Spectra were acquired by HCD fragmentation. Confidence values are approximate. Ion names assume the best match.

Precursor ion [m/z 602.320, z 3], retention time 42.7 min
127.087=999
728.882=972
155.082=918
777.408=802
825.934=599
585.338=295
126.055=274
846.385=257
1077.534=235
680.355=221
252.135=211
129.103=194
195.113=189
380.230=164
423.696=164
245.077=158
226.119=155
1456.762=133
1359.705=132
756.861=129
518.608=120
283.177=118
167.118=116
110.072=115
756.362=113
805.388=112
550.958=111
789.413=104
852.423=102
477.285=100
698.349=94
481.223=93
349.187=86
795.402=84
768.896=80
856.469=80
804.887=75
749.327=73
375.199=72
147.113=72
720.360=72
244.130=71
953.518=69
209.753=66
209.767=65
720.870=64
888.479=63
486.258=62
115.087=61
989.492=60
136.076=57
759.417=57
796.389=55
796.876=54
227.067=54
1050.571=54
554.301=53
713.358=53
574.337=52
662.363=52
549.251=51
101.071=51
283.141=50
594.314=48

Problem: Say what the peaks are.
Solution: 101.07 (Imm-Q), 127.09 (a2), 129.10 (y1-H2O), 147.11 (y1), 155.08 (b2), 167.12 (int PP-CO), 195.11 (int PP), 226.12 (int PQ), 244.13 (y2-NH3), 252.14 (b3), 283.14 (int PQG), 283.18 (int PGK), 349.19 (b4), 375.20 (y4), 380.23 (int PPGK), 477.29 (int PPPGK), 518.61 (y16^3), 550.96 (y17^3), 554.30 (b12^2), 574.34 (int PPPPGK), 594.31 (b13-NH3^2), 680.36 (y14^2), 698.35 (y7), 728.88 (y15^2), 768.90 (y16-NH3^2), 777.41 (y16^2), 795.40 (y8), 825.93 (y17^2), 852.42 (y9), 953.52 (b10), 1077.53 (y11), 1359.71 (y14), 1456.76 (y15)

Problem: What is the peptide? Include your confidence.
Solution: GPPPPPGKPQGPPPQ[Deamidated]GGNK
ID confidence: 95%